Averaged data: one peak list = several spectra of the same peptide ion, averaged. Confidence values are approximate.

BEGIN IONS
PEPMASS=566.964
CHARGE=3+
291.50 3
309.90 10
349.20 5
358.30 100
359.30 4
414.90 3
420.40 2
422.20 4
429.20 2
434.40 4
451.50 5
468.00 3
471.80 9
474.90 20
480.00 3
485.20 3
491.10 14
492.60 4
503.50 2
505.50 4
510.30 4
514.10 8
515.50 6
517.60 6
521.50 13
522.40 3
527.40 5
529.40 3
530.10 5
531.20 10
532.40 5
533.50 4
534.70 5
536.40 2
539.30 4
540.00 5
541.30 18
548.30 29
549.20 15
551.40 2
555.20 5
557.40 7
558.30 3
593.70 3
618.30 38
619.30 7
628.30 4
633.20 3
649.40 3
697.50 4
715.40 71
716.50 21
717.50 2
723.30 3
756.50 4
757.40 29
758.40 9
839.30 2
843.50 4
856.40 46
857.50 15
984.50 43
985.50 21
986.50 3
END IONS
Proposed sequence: IDRENEVKPPSTTGR - 0.99
Bonds covered: 6 of 14
From protein: Multiprotein-bridging factor 1 (mbf1, O94700)
Taxon: Schizosaccharomyces pombe
Order taken from the database: I1-D2, R3-N5, P10-R15
Peak labels: 309.90 y(6)^2 | 358.30 y(7)^2 | 422.20 y(8)^2 | 471.80 y(9)^2 | 491.10 y(13)^3 | 536.40 y(10)^2 | 541.30 b(9)^2 | 618.30 y(6) | 619.30 y(6) isotope | 628.30 b(5) | 715.40 y(7) | 716.50 y(7) isotope | 757.40 b(6) | 758.40 b(6) isotope | 843.50 y(8) | 856.40 b(7) | 857.50 b(7) isotope | 984.50 b(8) | 985.50 b(8) isotope

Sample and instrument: The sample derives from Schizosaccharomyces pombe. MS/MS fragmentation: CID. Low-resolution MS/MS; allow 0.5 m/z on fragment masses.